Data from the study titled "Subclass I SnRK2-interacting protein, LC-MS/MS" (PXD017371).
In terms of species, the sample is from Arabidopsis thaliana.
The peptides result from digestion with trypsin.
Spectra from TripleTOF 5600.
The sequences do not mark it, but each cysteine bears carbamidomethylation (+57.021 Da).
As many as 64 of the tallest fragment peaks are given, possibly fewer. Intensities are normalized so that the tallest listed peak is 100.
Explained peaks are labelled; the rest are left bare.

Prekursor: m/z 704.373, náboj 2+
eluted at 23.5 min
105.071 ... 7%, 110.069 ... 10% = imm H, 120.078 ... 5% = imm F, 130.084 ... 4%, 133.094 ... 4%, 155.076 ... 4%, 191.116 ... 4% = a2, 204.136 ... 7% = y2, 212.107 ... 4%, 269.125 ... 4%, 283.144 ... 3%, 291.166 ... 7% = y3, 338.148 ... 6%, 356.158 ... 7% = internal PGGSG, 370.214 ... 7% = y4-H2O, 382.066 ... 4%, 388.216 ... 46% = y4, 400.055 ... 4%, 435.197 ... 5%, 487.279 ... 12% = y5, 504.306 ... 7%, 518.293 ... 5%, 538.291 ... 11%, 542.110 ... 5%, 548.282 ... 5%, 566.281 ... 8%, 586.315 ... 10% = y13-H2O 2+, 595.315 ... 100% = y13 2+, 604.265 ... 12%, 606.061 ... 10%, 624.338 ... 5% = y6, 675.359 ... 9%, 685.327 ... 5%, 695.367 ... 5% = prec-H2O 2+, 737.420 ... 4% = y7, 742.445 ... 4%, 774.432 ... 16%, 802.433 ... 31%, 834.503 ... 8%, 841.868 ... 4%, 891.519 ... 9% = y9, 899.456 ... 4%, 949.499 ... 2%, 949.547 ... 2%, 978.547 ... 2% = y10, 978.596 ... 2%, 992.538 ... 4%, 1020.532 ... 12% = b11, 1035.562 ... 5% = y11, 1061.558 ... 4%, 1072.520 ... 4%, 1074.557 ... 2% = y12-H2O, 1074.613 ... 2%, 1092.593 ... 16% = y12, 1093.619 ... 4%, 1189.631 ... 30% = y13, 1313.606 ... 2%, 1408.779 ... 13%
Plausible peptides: {"AFPGGSGPIHVPSGK": "near certain"}
Molecular formula: C64H98N18O18
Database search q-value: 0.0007
Precursor neutral mass: 1406.731 Da
Stretches of unproven order: A1-F2, G7-P8, G14-K15